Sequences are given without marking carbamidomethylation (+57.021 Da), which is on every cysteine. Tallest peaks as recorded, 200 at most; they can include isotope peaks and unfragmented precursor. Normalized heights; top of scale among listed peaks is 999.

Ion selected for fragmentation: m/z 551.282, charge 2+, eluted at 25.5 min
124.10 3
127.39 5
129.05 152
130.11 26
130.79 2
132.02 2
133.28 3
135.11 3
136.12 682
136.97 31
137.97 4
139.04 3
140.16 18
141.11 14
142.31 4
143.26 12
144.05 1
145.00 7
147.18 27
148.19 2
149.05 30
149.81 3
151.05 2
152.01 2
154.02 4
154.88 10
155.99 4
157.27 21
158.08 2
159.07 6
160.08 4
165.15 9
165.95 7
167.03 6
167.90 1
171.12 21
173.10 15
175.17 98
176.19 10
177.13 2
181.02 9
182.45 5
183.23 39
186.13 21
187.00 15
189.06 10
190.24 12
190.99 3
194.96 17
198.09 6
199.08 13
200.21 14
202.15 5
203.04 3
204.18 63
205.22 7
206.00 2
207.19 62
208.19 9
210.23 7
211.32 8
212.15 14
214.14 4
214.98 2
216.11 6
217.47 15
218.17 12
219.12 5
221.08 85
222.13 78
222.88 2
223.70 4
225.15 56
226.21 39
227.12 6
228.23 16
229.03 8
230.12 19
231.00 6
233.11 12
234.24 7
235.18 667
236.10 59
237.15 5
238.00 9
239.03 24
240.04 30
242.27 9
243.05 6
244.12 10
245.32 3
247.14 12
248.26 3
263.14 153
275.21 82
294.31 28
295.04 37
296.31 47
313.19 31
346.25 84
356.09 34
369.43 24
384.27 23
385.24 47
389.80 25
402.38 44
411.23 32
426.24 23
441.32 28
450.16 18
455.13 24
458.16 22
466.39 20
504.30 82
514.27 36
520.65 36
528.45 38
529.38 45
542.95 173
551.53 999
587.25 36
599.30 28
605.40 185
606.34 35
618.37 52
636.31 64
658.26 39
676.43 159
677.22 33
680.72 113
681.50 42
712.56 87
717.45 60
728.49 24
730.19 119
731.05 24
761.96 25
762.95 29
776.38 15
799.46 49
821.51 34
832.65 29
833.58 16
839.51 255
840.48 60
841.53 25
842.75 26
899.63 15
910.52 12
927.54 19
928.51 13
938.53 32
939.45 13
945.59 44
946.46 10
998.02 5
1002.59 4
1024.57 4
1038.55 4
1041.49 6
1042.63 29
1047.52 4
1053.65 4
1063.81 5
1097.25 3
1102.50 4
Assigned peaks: a(2)+ 235.18; y(9)+ 839.51; y(7)+ 605.40; y(8)+ 676.43; b(2)+ 263.14; y(1)-H2O+ 129.05; y(4)+ 346.25; y(3)+ 275.21; y(6)+ 504.30; y(2)+ 204.18; y(9)+ M+1 840.48; a(8)+ 799.46; y(7)+ M+1 606.34; y(9)-H2O+ 821.51; y(10)+ 938.53; y(1)+ 147.18; b(3)+ 426.24; y(2)-H2O+ 186.13; a(10)+ 927.54; y(10)+ M+1 939.45
Sequence: YVYATGTAAGK
Confidence: confident
Molecular formula: C50H76N12O16 | Matched intensity: 32% | Backbone bonds with an ion: 9 of 10 | Source protein: methylmalonate-semialdehyde dehydrogenase (CoA acylating) (MSMEI_2387, I7FBH2) | Location: 233-243 | Protein's organism: Mycolicibacterium smegmatis | Order not shown by the fragments: G6-T7

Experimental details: The sample analysed here came from Mycolicibacterium smegmatis. Sample conditions: material: whole cells; medium: Middlebrook 7H9; time: mid-exponential phase (OD600 0.8); genotype: wild type. Digestion of the proteins employed trypsin. Source instrument: Orbitrap Fusion. Fragment tolerance: 0.5 m/z.